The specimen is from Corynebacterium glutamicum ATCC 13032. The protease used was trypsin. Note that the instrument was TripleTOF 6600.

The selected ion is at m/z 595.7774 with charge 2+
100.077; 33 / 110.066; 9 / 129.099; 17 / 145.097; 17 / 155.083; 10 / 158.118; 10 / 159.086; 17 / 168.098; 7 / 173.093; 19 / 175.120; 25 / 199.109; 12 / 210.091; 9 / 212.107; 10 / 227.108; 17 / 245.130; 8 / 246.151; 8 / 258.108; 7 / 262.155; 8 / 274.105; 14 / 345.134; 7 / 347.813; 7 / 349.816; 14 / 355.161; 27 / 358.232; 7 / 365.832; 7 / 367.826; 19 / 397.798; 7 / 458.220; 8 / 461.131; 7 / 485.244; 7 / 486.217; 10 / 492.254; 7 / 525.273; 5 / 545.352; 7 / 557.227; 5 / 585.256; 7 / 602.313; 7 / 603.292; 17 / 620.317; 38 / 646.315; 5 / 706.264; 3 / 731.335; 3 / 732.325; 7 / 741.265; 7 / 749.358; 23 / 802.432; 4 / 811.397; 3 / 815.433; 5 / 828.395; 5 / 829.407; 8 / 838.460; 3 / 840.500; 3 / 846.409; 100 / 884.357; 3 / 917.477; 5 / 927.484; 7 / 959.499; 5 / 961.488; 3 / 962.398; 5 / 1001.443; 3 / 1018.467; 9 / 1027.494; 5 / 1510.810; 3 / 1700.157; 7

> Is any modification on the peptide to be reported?
No, there is none to report.

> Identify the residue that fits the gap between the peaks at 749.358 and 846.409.
Here the gap is 97.051, a match for proline (P) with its residue mass of 97.053.

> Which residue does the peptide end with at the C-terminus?
Residue: arginine (R).

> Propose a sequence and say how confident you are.
ATGDPEQMVSR (almost certain)

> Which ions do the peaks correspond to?
145.097 -> a2; 155.083 -> b2-H2O; 173.093 -> b2; 175.120 -> y1; 212.107 -> b3-H2O; 258.108 -> int(EQ); 262.155 -> y2; 274.105 -> int(TGD); 345.134 -> b4; 355.161 -> int(PEQ); 492.254 -> y4; 602.313 -> y5-H2O; 603.292 -> y5-NH3; 620.317 -> y5; 732.325 -> y6-NH3; 749.358 -> y6; 828.395 -> y7-H2O; 846.409 -> y7; 1001.443 -> y9-NH3; 1018.467 -> y9

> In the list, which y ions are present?
y1, y2, y4, y5, y6, y7 and y9.

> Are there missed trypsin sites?
Zero missed sites.